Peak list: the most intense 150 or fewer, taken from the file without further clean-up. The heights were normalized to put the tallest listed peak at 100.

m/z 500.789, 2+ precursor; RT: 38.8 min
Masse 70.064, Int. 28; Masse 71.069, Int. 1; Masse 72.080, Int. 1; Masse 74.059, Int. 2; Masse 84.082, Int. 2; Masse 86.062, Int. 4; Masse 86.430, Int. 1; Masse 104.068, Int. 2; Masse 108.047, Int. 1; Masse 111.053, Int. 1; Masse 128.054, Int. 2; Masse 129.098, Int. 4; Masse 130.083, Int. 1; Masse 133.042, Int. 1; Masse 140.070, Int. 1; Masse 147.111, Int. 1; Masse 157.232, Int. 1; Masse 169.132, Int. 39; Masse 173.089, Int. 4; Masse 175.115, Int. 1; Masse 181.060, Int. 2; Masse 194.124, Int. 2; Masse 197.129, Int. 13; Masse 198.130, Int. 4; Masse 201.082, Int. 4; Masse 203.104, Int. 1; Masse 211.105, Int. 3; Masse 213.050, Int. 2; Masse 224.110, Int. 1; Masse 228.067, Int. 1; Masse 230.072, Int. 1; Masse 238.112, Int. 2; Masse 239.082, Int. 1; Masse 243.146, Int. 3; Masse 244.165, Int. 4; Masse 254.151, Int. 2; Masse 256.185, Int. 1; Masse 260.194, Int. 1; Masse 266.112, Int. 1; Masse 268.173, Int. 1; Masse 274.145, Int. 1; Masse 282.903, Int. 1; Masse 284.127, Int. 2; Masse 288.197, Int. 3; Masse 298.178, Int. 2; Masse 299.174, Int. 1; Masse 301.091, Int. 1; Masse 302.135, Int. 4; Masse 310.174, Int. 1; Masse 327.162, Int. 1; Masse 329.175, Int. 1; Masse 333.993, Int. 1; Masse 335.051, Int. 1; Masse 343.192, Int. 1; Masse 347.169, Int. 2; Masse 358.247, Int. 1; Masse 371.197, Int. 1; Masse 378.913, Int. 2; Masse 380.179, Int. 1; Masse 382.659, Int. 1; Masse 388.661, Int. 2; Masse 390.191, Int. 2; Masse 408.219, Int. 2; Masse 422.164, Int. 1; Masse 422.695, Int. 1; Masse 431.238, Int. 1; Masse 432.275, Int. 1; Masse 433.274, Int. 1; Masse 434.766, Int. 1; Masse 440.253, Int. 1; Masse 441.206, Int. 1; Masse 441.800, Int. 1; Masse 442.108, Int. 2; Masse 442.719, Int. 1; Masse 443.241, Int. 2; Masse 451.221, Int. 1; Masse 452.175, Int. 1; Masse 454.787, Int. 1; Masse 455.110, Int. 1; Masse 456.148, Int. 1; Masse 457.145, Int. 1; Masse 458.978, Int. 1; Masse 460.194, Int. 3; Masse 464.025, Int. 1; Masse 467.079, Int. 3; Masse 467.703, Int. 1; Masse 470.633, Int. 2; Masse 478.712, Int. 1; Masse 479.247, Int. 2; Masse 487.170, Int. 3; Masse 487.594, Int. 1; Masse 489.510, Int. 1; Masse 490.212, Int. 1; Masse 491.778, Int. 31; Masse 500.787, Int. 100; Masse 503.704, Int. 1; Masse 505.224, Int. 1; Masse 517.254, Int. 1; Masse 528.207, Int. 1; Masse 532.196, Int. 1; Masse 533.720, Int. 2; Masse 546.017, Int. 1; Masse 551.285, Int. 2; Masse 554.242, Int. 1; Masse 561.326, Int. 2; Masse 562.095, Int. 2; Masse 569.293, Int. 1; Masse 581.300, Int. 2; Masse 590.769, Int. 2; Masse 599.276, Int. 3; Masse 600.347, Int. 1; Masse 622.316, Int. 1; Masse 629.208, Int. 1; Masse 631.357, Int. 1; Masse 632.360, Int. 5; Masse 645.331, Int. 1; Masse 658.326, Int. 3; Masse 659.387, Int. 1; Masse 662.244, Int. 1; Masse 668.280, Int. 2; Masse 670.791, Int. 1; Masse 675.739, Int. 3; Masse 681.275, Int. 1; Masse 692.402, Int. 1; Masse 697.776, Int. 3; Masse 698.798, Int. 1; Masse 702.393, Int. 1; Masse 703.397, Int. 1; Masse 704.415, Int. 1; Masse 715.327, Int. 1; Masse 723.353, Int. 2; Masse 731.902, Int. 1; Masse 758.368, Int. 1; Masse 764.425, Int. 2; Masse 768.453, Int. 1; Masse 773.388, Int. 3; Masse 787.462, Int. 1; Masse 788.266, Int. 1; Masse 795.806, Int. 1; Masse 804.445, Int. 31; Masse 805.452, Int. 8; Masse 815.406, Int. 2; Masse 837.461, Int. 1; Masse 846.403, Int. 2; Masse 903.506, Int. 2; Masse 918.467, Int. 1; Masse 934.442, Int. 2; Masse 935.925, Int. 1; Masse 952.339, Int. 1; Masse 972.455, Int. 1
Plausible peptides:
1. PVTAAETAIK (very high, 98%)
Chemical formula: C44H77N11O15; Share of listed intensity explained: 61%; Bond coverage: 8 of 9; Protein match: Uncharacterized protein (HFX_5226, I3R9Z8); Species: Haloferax mediterranei; Measured neutral mass: 999.563 Da; Cleavage: one end was not made by the enzyme
Fragment ions: 70.064 (immonium P) | 72.080 (immonium V) | 74.059 (immonium T) | 84.082 (immonium K-NH3) | 130.083 (y1-NH3) | 147.111 (y1) | 169.132 (a2) | 197.129 (b2) | 260.194 (y2) | 298.178 (b3) | 302.135 (int. AET) | 343.192 (y7-H2O(2+)) | 432.275 (y4) | 440.253 (b5) | 491.778 (p-H2O(2+)) | 500.787 (p(2+)) | 551.285 (b6-H2O) | 561.326 (y5) | 569.293 (b6) | 632.360 (y6) | 703.397 (y7) | 723.353 (b8-H2O) | 804.445 (y8) | 805.452 (y8 M+1) | 903.506 (y9)

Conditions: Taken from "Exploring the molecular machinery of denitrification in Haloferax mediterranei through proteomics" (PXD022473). The material is from Haloferax mediterranei ATCC 33500. Sample details: strain: R-4 (ATCC 33500); material: membrane fraction (detergent micelles); genotype: wild type; treatment: anaerobic with 50 mM nitrate (denitrifying); time: 6 days anaerobic incubation; medium: 20% salt water with 0.5% yeast extract; extract: Triton X-100 solubilised membrane proteins; method: reversed-phase peptide LC, positive ESI QTOF, Auto MS/MS. The proteins were cleaved with trypsin. Precursor fragmentation: CID.